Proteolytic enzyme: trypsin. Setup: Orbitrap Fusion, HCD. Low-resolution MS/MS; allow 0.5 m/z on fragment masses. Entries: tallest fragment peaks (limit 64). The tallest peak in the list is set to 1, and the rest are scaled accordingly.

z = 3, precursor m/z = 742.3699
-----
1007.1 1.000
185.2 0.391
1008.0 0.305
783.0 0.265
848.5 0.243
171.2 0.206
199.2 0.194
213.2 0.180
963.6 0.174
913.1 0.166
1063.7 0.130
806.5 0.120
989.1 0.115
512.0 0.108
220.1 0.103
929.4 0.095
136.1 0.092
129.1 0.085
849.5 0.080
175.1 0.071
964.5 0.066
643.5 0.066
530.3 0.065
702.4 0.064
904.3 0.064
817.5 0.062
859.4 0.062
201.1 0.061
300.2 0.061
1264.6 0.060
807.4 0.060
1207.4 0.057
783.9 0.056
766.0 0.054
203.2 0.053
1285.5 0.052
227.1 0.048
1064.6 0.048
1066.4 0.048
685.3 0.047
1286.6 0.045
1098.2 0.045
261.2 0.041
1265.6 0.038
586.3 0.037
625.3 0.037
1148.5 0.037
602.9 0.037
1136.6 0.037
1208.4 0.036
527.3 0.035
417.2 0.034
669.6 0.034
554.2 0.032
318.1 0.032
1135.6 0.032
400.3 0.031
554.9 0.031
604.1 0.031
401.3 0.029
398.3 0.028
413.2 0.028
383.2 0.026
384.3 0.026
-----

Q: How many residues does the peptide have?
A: Peptide length = 18 residues.

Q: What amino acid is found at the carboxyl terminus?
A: Arginine, i.e. R.

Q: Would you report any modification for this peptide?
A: None.

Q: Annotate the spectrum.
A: 136.1 imm(Y), 175.1 y1, 185.2 a2, 213.2 b2, 300.2 b3, 383.2 b4-H2O, 417.2 y3, 643.5 y5, 783.0 y12^2+ or b13-H2O^2+, 806.5 y6, 807.4 y6 13C, 848.5 y13^2+ or b14^2+, 859.4 a8, 913.1 y14^2+, 963.6 y15^2+, 1007.1 y16^2+, 1063.7 y17^2+

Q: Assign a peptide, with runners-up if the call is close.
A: VLSTEMPERNFDYLLNQR [0.99]

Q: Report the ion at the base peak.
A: For m/z 1007.1, the assignment is y16^2+: the last 16 residues (STEMPERNFDYLLNQR), charge 2+.

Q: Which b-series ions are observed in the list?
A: b2 and b3.